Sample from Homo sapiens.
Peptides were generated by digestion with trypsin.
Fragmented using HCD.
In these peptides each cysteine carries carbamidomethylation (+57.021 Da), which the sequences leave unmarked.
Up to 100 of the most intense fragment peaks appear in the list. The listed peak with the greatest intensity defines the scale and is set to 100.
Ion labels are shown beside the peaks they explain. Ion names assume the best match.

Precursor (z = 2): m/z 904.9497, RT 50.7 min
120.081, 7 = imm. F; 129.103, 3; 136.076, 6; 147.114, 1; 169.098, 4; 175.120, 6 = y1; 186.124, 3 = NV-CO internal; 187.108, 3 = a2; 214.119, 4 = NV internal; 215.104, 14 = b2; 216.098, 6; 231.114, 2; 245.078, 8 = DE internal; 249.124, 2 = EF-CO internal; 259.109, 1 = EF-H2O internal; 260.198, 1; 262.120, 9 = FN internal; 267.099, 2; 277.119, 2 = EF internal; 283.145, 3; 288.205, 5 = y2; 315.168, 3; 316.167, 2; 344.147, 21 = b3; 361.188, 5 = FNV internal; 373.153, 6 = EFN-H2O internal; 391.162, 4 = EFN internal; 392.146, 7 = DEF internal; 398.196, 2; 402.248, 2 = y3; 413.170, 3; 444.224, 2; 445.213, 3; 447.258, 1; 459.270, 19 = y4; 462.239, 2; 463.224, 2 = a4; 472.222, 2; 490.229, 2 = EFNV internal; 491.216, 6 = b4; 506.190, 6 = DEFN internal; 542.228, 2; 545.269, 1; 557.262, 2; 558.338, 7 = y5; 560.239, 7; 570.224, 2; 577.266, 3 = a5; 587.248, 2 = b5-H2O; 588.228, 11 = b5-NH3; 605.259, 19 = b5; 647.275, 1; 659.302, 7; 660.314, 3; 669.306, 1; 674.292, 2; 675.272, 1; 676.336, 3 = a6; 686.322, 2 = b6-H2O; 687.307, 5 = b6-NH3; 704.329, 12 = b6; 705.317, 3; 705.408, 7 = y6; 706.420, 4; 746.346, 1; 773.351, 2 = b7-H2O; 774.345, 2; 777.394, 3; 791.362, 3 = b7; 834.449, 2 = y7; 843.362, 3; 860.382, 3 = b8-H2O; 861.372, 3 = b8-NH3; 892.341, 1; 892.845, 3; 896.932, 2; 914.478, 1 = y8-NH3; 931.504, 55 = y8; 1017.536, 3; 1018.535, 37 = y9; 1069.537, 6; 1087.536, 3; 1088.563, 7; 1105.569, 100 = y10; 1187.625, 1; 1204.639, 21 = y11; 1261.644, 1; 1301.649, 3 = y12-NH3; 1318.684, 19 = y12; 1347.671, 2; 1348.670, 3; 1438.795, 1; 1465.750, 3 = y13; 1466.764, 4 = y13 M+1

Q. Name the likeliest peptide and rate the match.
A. VDEFNVSSPQ[Deamidated]FVGNLR, 99%

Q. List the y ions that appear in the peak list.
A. y1, y2, y3, y4, y5, y6, y7, y8, y9, y10, y11, y12 and y13.

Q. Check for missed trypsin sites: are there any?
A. None present.

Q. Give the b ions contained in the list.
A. b2, b3, b4, b5, b6 and b7.